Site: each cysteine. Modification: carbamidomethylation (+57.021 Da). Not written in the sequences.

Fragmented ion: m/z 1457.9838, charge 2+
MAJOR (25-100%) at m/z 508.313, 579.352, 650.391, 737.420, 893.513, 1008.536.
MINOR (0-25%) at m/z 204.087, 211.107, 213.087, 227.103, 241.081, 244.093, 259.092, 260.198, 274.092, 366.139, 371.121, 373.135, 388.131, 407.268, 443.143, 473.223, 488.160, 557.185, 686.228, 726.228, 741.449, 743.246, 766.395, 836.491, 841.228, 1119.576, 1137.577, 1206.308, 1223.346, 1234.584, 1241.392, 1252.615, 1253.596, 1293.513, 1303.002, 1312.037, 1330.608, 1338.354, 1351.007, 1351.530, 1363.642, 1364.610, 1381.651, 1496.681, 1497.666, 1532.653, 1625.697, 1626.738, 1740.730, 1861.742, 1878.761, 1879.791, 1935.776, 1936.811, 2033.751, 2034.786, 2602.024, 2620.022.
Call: NEEDS[Phospho]EGS[Phospho]S[Phospho]DEDEDEDGVSAATFLK (high, 95%)
PTMs: phosphorylation on S5, phosphorylation on S8 and phosphorylation on S9; Calculated mass: 2913.9516 Da; Precursor error: +0.5 ppm; Order not fixed by the main ion series: N1-E2, S5-G7, D10-E11, L24-K25
Fragment annotation: 241.081 [internal EE-H2O] | 244.093 [b(2)] | 259.092 [internal EE] | 260.198 [y(2)] | 373.135 [b(3)] | 407.268 [y(3)] | 488.160 [b(4)] | 508.313 [y(4)] | 557.185 [b(5)-H3PO4] | 579.352 [y(5)] | 650.391 [y(6)] | 686.228 [b(6)-H3PO4] | 737.420 [y(7)] | 743.246 [b(7)-H3PO4] | 836.491 [y(8)] | 841.228 [b(7)] | 893.513 [y(9)] | 1008.536 [y(10)] | 1119.576 [y(11)-H2O] | 1137.577 [y(11)] | 1234.584 [y(12)-H2O] | 1252.615 [y(12)] | 1363.642 [y(13)-H2O] | 1364.610 [y(13)-NH3] | 1381.651 [y(13)] | 1496.681 [y(14)] | 1740.730 [y(16)]

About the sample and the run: Species: Homo sapiens. Digested with trypsin. The mass spectrometer used for acquisition was Q Exactive HF-X. Processing: isotope clusters collapsed and converted to charge 1; other peaks left as measured.